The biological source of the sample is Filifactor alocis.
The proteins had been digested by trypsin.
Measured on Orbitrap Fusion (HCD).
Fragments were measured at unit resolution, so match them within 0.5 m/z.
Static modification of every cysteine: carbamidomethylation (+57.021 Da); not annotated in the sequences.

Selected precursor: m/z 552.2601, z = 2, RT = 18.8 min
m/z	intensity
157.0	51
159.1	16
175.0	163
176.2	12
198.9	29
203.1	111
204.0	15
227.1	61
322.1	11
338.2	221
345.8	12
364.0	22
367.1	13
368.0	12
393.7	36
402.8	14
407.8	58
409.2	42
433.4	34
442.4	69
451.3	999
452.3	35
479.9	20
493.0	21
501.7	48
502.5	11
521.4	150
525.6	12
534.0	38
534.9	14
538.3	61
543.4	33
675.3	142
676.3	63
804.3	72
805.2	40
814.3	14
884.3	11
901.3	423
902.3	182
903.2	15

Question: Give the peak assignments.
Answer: 322.1 -> y(2)+ +FR; 409.2 -> y(3)+ +S; 675.3 -> y(5)+ +HE; 338.2 -> y(5)++; 804.3 -> y(6)+ +E; 901.3 -> y(7)+ +P; 451.3 -> y(7)++; 501.7 -> y(8)++ +T; 203.1 -> b(2)+ +TT; 157.0 -> y(1)-H2O+; 393.7 -> y(6)-H2O++; 175.0 -> a(2)+ or y(1)+; 543.4 -> prec-H2O++; 676.3 -> y(5)+ iso1; 805.2 -> y(6)+ iso1; 902.3 -> y(7)+ iso1

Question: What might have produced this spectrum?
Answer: TTPEHESFR
Reliability: very high
Other candidates: none

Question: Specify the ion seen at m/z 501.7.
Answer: The ion observed at m/z 501.7 is y(8)++. It represents the last 8 residues (TPEHESFR), charge 2+.

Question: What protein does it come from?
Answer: Rubredoxin (HMPREF0389_01462, D6GTM4), residues 5 to 13.

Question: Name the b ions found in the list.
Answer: b2.

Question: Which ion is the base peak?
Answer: m/z: 451.3 | Ion: y(7)++ | Description: the last 7 residues (PEHESFR), charge 2+